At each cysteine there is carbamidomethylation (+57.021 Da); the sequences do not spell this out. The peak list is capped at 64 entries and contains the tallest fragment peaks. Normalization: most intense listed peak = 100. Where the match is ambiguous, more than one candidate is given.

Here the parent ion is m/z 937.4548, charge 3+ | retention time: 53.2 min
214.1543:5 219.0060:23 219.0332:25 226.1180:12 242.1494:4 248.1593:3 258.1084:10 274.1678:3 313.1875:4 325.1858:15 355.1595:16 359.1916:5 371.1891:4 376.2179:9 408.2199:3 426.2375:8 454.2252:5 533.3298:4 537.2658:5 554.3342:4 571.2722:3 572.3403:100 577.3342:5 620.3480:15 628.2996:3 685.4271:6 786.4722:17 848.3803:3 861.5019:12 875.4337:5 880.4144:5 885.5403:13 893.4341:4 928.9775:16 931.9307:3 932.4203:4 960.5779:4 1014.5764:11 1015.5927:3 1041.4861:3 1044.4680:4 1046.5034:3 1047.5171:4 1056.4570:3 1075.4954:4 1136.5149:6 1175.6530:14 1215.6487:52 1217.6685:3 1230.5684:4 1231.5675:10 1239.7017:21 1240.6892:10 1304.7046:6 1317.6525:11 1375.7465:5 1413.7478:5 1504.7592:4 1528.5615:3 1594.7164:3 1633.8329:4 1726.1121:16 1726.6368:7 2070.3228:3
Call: AIQEEGGYSNYGQSSPQEVTIPVQTK, probability 99%
PTMs: none; Calculated mass: 2809.3406 Da; Matched intensity: 43%; Backbone bonds with an ion: 13 of 25; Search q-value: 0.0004; Taxon: Drosophila melanogaster
Interpreted peaks: 248.1593 [y2+]; 376.2179 [y3+]; 572.3403 [y5+]; 685.4271 [y6+]; 786.4722 [y7+]; 885.5403 [y8+]; 1014.5764 [y9+]; 1239.7017 [y11+]; 620.3480 [y11++]; 1413.7478 [y13+]; 313.1875 [b3+]; 571.2722 [b5+]; 628.2996 [b6+]; 848.3803 [b8+]; 359.1916 [y3-NH3+]; 554.3342 [y5-H2O+]; 325.1858 [PVQ internal]; 355.1595 [PQE internal]; 426.2375 [PVQT internal]

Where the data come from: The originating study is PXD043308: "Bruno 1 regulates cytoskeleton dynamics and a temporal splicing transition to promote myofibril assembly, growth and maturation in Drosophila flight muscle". The sample derives from Drosophila melanogaster. Sample details: material: flight muscle. Enzymatic digestion was performed using trypsin. Measured on Q Exactive HF (HCD).